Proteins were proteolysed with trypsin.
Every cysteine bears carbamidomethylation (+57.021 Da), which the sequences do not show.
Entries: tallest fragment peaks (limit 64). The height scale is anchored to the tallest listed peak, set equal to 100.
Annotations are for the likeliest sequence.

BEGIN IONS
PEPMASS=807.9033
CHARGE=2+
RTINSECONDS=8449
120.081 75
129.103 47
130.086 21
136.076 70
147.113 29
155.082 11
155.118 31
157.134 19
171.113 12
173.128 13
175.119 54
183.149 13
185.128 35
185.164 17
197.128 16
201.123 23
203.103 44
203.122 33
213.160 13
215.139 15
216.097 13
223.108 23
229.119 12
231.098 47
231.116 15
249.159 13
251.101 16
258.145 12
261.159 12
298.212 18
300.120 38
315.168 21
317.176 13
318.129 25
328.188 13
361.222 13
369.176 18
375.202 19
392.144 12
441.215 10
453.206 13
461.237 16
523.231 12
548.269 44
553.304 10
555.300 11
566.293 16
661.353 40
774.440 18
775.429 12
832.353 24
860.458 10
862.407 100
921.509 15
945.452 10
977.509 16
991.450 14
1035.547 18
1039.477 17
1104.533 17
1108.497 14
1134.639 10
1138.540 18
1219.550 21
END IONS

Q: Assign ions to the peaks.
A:
120.081	Imm-F
136.076	Imm-Y
129.103	y1-H2O
231.098	b2
548.269	y5
203.103	a2
661.353	y6
300.120	b3-H2O
147.113	y1
318.129	b3
130.086	y1-NH3
315.168	int. LSN
375.202	int. NFI
1035.547	y9
774.440	y7
461.237	y4
921.509	y8
258.145	y2-H2O

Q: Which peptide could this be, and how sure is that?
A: TESYVNFILSNAEK (0.99)